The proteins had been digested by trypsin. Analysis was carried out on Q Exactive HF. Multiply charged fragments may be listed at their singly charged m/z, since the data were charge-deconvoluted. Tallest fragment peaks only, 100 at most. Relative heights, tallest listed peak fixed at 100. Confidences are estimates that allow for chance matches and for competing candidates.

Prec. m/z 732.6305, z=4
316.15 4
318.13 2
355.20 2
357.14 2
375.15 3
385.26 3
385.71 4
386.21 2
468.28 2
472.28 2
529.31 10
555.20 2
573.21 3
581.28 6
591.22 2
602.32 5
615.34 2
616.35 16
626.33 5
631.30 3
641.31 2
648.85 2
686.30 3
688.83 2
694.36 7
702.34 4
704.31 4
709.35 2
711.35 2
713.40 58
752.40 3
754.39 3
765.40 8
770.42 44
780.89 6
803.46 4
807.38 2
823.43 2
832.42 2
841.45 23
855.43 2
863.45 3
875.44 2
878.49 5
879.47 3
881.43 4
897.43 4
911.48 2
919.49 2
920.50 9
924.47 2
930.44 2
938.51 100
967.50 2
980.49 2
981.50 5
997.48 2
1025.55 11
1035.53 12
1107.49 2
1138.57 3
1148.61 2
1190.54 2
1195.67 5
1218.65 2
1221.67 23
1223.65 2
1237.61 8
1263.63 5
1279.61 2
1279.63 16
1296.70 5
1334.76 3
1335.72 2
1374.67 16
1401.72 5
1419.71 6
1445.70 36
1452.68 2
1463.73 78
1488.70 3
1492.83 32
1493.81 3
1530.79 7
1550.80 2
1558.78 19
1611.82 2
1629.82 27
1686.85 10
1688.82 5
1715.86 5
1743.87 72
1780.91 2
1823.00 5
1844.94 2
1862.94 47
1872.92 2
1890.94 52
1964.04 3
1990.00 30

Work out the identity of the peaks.
385.26 y3 +PLR, 472.28 y4 +S, 529.31 y5 +G, 616.35 y6 +S, 713.40 y7 +P, 770.42 y8 +G, 385.71 y8²⁺, 841.45 y9 +A, 938.51 y10 +P, 702.34 b7, 930.44 b9 +ID, 1237.61 b12 +HAV, 1374.67 b13 +H, 1445.70 b14 +A, 1558.78 b15 +L, 1629.82 b16 +A, 1686.85 b17 +G, 1743.87 b18 +G, 1890.94 b19 +F, 1990.00 b20 +V, 752.40 y8-H2O, 920.50 y10-H2O, 1223.65 y13-H2O, 1611.82 b16-H2O, 1872.92 b19-H2O, 1530.79 a15, 1715.86 a18, 1862.94 a19, 355.20 int. GSPL

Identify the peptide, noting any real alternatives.
LAATTDEIDHAVHALAGGFVPAGPSGSPLR [confident]